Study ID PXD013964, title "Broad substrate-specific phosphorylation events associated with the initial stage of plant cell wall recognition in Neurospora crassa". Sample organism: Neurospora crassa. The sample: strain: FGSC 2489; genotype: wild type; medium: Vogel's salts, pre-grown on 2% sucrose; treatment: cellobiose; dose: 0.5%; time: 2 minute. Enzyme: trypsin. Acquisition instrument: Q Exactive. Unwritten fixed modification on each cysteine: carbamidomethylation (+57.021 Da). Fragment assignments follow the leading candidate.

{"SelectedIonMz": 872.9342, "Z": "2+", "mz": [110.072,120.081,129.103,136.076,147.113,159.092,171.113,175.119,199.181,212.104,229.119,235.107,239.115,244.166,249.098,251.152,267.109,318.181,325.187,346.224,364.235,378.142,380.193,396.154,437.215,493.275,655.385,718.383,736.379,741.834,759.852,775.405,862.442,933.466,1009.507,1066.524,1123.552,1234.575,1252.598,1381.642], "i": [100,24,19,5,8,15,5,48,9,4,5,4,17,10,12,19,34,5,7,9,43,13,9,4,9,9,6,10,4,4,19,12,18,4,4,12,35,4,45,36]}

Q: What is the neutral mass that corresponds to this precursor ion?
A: Neutral mass: 1743.854 Da; formula: (m/z − 1.00728) × 2.

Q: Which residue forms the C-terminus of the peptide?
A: Arginine, R.

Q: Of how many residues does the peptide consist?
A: Length: 16 residues.

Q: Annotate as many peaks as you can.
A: y1 = 175.119, y3 = 437.215, y6 = 718.383, y7 = 775.405, y8 = 862.442, y9 = 1009.507, y10 = 1066.524, y11 = 1123.552, y12 = 1252.598, y13 = 1381.642, y14++ = 759.852, b3 = 364.235, b4 = 493.275, y12-H2O = 1234.575, b3-H2O = 346.224, a2 = 199.181, FS internal = 235.107, HE-CO internal = 239.115, HE-H2O internal = 249.098, LH internal = 251.152, HE internal = 267.109, HEE-H2O internal = 378.142, LHE internal = 380.193, HEE internal = 396.154, immonium H = 110.072, immonium F = 120.081

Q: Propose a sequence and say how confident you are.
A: ILHEEGGFSGPALFDR (99%)

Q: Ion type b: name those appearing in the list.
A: b3 and b4.

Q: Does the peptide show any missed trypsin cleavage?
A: The peptide contains none.

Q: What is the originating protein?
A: Dihydroorotate reductase PyrE (NCU06532, Q7S895), residues 402 to 417.